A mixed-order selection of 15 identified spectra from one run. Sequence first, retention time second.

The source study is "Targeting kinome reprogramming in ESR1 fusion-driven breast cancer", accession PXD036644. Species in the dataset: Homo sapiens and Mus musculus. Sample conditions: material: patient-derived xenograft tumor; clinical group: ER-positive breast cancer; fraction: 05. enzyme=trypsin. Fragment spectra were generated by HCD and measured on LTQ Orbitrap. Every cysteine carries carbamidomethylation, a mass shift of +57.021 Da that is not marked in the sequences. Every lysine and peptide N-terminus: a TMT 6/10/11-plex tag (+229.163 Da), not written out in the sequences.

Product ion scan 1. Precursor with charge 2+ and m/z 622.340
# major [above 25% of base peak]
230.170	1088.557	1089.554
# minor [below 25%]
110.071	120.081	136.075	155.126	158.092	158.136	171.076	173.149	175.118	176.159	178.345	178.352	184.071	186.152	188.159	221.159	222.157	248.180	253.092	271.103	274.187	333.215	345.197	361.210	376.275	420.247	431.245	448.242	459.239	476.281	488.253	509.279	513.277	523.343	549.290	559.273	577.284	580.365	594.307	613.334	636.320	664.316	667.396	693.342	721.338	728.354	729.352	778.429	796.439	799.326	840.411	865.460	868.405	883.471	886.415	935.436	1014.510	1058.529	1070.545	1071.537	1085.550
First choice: MSESGFK
Probability: 99%
Marked peaks:
mz,ion
120.081,F immonium
230.170,tag ion
333.215,a1
361.210,b1
376.275,y1
420.247,a2
448.242,b2
523.343,y2
549.290,a3
559.273,b3-H2O
577.284,b3
580.365,y3
613.334,precursor-H2O++
636.320,a4
664.316,b4
667.396,y4
693.342,a5
721.338,b5
778.429,y5-H2O
796.439,y5
840.411,a6
865.460,y6-H2O
868.405,b6
883.471,y6
Eluted at 42.6 min

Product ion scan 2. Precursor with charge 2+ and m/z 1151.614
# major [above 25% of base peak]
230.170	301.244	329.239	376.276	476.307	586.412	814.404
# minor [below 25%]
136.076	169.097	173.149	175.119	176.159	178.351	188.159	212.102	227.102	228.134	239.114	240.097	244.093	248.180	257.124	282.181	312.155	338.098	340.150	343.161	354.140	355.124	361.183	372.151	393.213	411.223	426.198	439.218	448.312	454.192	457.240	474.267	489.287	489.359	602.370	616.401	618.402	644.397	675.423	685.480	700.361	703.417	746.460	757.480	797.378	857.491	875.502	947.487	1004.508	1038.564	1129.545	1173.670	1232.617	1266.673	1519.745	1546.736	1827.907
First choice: VFPALSTLDLSDNPELGER
Probability: 90%
Marked peaks:
mz,ion
175.119,y1
230.170,tag ion
282.181,PAL internal
301.244,a1
329.239,b1
361.183,y3
448.312,a2
457.240,y4-NH3
474.267,y4
476.307,b2
616.401,a4
644.397,b4
700.361,y6
757.480,b5
797.378,y7-NH3
814.404,y7
1129.545,y10
1173.670,b9
Eluted at 97.2 min

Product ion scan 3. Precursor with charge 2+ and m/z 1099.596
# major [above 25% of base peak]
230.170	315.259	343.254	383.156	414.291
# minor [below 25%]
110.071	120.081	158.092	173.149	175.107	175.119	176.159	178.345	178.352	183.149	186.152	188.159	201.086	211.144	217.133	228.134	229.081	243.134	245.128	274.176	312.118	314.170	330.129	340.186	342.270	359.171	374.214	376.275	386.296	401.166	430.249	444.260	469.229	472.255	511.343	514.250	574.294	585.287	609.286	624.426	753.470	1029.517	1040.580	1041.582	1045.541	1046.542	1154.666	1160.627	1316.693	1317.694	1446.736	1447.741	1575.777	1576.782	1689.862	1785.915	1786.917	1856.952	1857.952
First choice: IAPLEEGTLPFNLAEAQR
Probability: 90%
Marked peaks:
mz,ion
120.081,F immonium
158.092,y1-NH3
175.119,y1
230.170,tag ion
314.170,LAE internal
315.259,a1
340.186,PLE internal
343.254,b1
359.171,PFN internal
374.214,y3
386.296,a2
414.291,b2
469.229,PLEE internal
472.255,LPFN internal
511.343,b3
574.294,y5
624.426,b4
753.470,b5
1040.580,b8
1041.582,b8 isotope
1045.541,y9
1316.693,y12
Eluted at 94.7 min

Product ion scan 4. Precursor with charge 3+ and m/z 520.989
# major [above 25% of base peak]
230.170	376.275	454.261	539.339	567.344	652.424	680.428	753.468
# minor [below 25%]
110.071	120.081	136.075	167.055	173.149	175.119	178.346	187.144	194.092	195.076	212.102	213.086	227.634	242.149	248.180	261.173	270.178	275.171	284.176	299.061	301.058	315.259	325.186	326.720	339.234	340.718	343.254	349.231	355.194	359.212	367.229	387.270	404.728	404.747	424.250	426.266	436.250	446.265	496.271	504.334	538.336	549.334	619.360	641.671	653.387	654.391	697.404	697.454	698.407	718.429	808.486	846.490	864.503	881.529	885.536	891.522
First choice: HSLLQTLYK
Probability: 99%
Marked peaks:
mz,ion
110.071,H immonium
136.075,Y immonium
227.634,b2++
230.170,tag ion
242.149,LQ internal
275.171,b3-H2O++
284.176,b3++
339.234,a1
340.718,b4++
367.229,b1
376.275,y1
404.747,b5++
426.266,a2
436.250,b2-H2O
446.265,b6-H2O++
454.261,b2
539.339,y2
549.334,b3-H2O
567.344,b3
652.424,y3
680.428,b4
753.468,y4
808.486,b5
864.503,y5-NH3
881.529,y5
891.522,b6-H2O
Eluted at 56.3 min

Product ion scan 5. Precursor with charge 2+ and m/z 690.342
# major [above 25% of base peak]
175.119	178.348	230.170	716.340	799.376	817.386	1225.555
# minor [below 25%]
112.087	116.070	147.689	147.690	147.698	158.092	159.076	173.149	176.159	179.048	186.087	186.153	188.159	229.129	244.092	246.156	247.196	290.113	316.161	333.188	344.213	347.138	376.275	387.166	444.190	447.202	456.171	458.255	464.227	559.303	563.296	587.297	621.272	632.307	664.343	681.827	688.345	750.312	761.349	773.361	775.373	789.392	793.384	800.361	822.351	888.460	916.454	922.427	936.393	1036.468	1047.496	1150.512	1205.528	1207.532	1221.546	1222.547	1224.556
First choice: NNEETVMSAR
Probability: 99%
Marked peaks:
mz,ion
112.087,R-NH3 immonium
158.092,y1-NH3
159.076,SA internal
175.119,y1
229.129,y2-NH3
230.170,tag ion
244.092,NE internal
246.156,y2
316.161,y3-NH3
333.188,y3
344.213,b1
447.202,y4-NH3
458.255,b2
464.227,y4
559.303,a3
563.296,y5
587.297,b3
664.343,y6
681.827,precursor-NH3++
688.345,a4
716.340,b4
775.373,y7-H2O
789.392,a5
793.384,y7
799.376,b5-H2O
800.361,b5-NH3
817.386,b5
888.460,a6
916.454,b6
922.427,y8
1036.468,y9
1047.496,b7
Eluted at 30.1 min

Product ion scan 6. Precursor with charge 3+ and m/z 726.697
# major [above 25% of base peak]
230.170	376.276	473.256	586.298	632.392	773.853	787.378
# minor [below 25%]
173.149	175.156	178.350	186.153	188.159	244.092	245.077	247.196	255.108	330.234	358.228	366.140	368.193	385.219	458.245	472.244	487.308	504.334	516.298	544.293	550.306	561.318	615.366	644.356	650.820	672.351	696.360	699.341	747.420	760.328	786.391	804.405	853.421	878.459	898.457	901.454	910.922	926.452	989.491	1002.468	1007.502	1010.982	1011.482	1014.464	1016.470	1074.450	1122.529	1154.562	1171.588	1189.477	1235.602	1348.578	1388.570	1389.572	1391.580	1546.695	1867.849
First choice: QDAQDRLDEMDQQK
Probability: 99%
Marked peaks:
mz,ion
230.170,tag ion
244.092,QD internal
245.077,DE internal
330.234,a1
358.228,b1
376.276,y1
385.219,DRL internal
472.244,b6++
473.256,b2
487.308,y2-NH3
504.334,y2
516.298,a3
544.293,b3
586.298,b8++
615.366,y3-NH3
632.392,y3
644.356,a4
650.820,b9++
672.351,b4
696.360,y9++
747.420,y4
773.853,b11++
787.378,b5
853.421,y12++
878.459,y5
926.452,b6-NH3
989.491,y6-H2O
1007.502,y6
1122.529,y7
1154.562,b8-NH3
1171.588,b8
1235.602,y8
1546.695,b11
Eluted at 40.4 min

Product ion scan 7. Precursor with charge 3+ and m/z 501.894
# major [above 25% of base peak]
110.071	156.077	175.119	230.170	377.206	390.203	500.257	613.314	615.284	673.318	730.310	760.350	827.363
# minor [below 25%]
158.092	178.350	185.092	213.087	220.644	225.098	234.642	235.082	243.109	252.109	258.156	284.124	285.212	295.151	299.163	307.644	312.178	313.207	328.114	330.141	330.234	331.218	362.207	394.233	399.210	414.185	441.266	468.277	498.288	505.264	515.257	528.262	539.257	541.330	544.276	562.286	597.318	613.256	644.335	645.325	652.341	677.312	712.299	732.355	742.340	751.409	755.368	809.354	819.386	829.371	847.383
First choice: M[Oxidation]QGDPDDTSHR
Probability: 99%
Marked peaks:
mz,ion
110.071,H immonium
158.092,y1-NH3
175.119,y1
230.170,tag ion
295.151,y2-NH3
312.178,y2
328.114,DPD internal
377.206,b1
399.210,y3
414.185,y7++
441.266,b2-CH4SO
498.288,b3-CH4SO
500.257,y4
505.264,b2
544.276,b3-H2O
562.286,b3
613.314,b4-CH4SO
615.284,y5
677.312,b4
712.299,y6-H2O
730.310,y6
809.354,y7-H2O
827.363,y7
Eluted at 19.6 min

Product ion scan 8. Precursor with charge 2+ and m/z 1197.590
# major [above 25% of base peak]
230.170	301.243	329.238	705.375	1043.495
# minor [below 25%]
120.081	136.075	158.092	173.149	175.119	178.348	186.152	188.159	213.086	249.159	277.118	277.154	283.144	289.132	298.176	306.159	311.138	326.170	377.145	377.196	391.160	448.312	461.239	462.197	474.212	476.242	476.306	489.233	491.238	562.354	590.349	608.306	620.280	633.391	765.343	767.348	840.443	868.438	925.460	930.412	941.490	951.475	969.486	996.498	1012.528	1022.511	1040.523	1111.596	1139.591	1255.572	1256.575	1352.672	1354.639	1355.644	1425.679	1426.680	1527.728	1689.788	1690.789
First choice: VFNDYTAVPDLYFENAMR
Probability: 90%
Marked peaks:
mz,ion
120.081,F immonium
136.075,Y immonium
158.092,y1-NH3
175.119,y1
213.086,PD internal
230.170,tag ion
249.159,LY-CO internal
277.118,FE internal
277.154,LY internal
283.144,YF-CO internal
289.132,y2-NH3
301.243,a1
306.159,y2
311.138,YF internal
326.170,PDL internal
329.238,b1
377.145,FND internal
377.196,y3
391.160,FEN internal
448.312,a2
462.197,FENA internal
474.212,y4-NH3
476.306,b2
489.233,PDLY internal
491.238,y4
562.354,a3
590.349,b3
620.280,y5
705.375,b4
765.343,PDLYFE internal
767.348,y6
840.443,a5
868.438,b5
930.412,y7
941.490,a6
951.475,b6-H2O
969.486,b6
1012.528,a7
1022.511,b7-H2O
1040.523,b7
1043.495,y8
1111.596,a8
1139.591,b8
1255.572,y10
1256.575,y10 isotope
1354.639,y11
1355.644,y11 isotope
1425.679,y12
1426.680,y12 isotope
1689.788,y14
Eluted at 97.5 min

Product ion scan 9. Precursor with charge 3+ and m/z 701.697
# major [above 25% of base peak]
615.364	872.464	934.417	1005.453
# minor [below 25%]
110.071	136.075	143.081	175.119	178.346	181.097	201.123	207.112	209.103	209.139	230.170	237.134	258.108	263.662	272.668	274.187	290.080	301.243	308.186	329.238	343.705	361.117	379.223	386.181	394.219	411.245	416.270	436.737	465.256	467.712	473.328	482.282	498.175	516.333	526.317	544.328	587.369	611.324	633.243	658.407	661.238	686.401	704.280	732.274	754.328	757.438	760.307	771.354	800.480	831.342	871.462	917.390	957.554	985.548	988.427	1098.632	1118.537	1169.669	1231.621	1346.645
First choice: VSQAAADLLAYCEAHVR
Probability: 99%
Marked peaks:
mz,ion
110.071,H immonium
136.075,Y immonium
143.081,AA internal
175.119,y1
209.103,AH internal
209.139,HV-CO internal
230.170,tag ion
237.134,HV internal
258.108,AAD internal
274.187,y2
290.080,CE internal
301.243,a1
329.238,b1
361.117,CEA internal
386.181,y6++
394.219,y3-NH3
411.245,y3
416.270,b2
465.256,y4-NH3
467.712,y7++
482.282,y4
498.175,CEAH internal
516.333,a3
526.317,b3-H2O
544.328,b3
587.369,a4
611.324,y5
615.364,b4
658.407,a5
686.401,b5
754.328,y6-NH3
757.438,b6
771.354,y6
872.464,b7
917.390,y7-NH3
934.417,y7
957.554,a8
985.548,b8
988.427,y8-NH3
1005.453,y8
1098.632,b9
1118.537,y9
1169.669,b10
1231.621,y10
1346.645,y11
Eluted at 77.6 min

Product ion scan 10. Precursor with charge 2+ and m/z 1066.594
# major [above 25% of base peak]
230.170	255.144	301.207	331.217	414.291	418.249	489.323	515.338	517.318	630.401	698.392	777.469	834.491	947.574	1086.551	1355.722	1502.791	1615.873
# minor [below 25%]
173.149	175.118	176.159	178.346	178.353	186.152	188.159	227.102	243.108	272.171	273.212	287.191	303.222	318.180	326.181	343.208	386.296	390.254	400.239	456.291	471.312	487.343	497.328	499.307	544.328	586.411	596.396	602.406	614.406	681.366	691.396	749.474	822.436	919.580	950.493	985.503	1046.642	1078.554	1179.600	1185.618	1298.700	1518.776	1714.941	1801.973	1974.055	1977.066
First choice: TSVLFGLVTGTENQLAPR
Probability: 99%
Marked peaks:
mz,ion
175.118,y1
230.170,tag ion
243.108,NQ internal
255.144,y2-NH3
272.171,y2
303.222,a1
318.180,LFG internal
326.181,y3-NH3
331.217,b1
343.208,y3
390.254,a2
400.239,b2-H2O
418.249,b2
456.291,y4
489.323,a3
499.307,b3-H2O
517.318,b3
602.406,a4
630.401,b4
681.366,y6-NH3
698.392,y6
749.474,a5
777.469,b5
834.491,b6
919.580,a7
947.574,b7
985.503,y9
1046.642,b8
1086.551,y10
1185.618,y11
1298.700,y12
1355.722,y13
1502.791,y14
1615.873,y15
1714.941,y16
1801.973,y17
Eluted at 98.1 min

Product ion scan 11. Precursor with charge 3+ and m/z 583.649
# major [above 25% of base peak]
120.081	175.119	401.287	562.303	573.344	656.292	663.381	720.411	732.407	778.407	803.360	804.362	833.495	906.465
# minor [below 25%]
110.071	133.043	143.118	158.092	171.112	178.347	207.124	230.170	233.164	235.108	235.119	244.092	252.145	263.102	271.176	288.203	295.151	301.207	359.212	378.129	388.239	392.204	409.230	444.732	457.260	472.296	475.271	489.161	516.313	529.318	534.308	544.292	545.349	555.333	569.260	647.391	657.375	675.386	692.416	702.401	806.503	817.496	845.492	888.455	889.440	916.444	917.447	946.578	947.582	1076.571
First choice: ELTFLLFSCPHR
Probability: 99%
Marked peaks:
mz,ion
110.071,H immonium
120.081,F immonium
133.043,C(cam) immonium
158.092,y1-NH3
175.119,y1
207.124,PH-CO internal
230.170,tag ion
235.108,FS internal
235.119,PH internal
295.151,y2-NH3
359.212,b1
392.204,y3-NH3
409.230,y3
472.296,b2
545.349,a3
555.333,b3-H2O
569.260,y4
573.344,b3
656.292,y5
692.416,a4
702.401,b4-H2O
720.411,b4
803.360,y6
833.495,b5
916.444,y7
946.578,b6
Eluted at 89.0 min

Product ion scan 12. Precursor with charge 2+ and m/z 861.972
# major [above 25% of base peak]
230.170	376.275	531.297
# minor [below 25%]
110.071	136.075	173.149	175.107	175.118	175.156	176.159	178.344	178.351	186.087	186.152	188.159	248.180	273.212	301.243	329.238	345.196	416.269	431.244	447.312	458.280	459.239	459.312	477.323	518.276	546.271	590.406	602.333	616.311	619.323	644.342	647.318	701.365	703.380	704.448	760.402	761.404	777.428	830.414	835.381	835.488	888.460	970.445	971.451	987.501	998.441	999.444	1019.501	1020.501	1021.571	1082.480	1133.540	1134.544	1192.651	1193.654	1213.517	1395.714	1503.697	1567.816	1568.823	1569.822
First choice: VSDATGQMNLTK
Probability: 99%
Marked peaks:
mz,ion
230.170,tag ion
301.243,a1
329.238,b1
376.275,y1
416.269,b2
459.312,y2-H2O
477.323,y2
531.297,b3
590.406,y3
602.333,b4
703.380,b5
704.448,y4
760.402,b6
835.488,y5
888.460,b7
1019.501,b8
1133.540,b9
1192.651,y9
Eluted at 51.1 min

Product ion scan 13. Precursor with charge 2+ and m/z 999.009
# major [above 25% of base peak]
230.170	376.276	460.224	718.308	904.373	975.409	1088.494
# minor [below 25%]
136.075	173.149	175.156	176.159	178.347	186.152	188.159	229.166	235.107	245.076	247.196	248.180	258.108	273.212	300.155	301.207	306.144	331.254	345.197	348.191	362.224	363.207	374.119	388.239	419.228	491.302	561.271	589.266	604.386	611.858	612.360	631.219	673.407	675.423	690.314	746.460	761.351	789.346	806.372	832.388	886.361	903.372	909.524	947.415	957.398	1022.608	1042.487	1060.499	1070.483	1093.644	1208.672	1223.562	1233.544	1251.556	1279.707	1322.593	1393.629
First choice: DDEEADAIYAALDK
Probability: 99%
Marked peaks:
mz,ion
136.075,Y immonium
230.170,tag ion
235.107,YA internal
245.076,DE internal
258.108,ADA internal
300.155,DAI internal
306.144,YAA internal
345.197,b1
348.191,AIY internal
374.119,DEE internal
376.276,y1
419.228,AIYA internal
460.224,b2
491.302,y2
561.271,a3
589.266,b3
604.386,y3
675.423,y4
690.314,a4
718.308,b4
746.460,y5
761.351,a5
789.346,b5
886.361,b6-H2O
904.373,b6
909.524,y6
947.415,a7
957.398,b7-H2O
975.409,b7
1022.608,y7
1060.499,a8
1070.483,b8-H2O
1088.494,b8
1093.644,y8
1208.672,y9
1223.562,a9
1233.544,b9-H2O
1251.556,b9
1279.707,y10
1322.593,b10
1393.629,b11
Eluted at 81.2 min

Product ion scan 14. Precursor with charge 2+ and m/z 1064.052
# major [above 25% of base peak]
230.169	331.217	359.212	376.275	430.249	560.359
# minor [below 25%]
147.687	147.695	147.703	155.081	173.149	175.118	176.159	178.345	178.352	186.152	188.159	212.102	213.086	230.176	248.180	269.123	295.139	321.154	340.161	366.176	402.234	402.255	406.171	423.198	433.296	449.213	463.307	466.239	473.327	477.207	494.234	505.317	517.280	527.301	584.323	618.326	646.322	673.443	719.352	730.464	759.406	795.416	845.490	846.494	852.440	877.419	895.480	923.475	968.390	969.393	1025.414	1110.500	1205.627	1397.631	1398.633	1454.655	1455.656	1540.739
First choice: EAPGPNGATEEDGIPSK
Probability: 99%
Marked peaks:
mz,ion
155.081,PG internal
212.102,PN internal
230.169,tag ion
269.123,GPN internal
331.217,a1
340.161,PNGA internal
359.212,b1
366.176,PGPN internal
376.275,y1
402.255,a2
423.198,PGPNG internal
430.249,b2
463.307,y2
494.234,PGPNGA internal
527.301,b3
560.359,y3
584.323,b4
673.443,y4
730.464,y5
795.416,b6
845.490,y6
852.440,b7
895.480,a8
923.475,b8
1397.631,b12
1454.655,b13
Eluted at 45.1 min

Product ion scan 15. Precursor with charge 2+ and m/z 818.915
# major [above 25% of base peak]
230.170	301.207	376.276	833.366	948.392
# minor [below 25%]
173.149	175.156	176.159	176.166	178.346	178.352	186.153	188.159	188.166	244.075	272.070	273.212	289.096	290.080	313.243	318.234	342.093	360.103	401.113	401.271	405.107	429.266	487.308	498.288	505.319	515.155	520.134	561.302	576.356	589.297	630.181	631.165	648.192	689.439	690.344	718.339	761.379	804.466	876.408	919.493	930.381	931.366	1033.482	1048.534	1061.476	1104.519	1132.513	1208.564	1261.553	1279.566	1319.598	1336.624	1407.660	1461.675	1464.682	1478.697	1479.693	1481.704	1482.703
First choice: AQCEDDLAEK
Probability: 99%
Marked peaks:
mz,ion
230.170,tag ion
272.070,CE-H2O internal
273.212,a1
289.096,QC internal
290.080,CE internal
301.207,b1
342.093,EDD-H2O internal
360.103,EDD internal
376.276,y1
401.271,a2
405.107,CED internal
429.266,b2
487.308,y2-H2O
505.319,y2
520.134,CEDD internal
561.302,a3
576.356,y3
589.297,b3
689.439,y4
690.344,a4
718.339,b4
804.466,y5
833.366,b5
919.493,y6
930.381,b6-H2O
931.366,b6-NH3
948.392,b6
1033.482,a7
1048.534,y7
1061.476,b7
1104.519,a8
1132.513,b8
1208.564,y8
1261.553,b9
1319.598,y9-NH3
1336.624,y9
Eluted at 38.0 min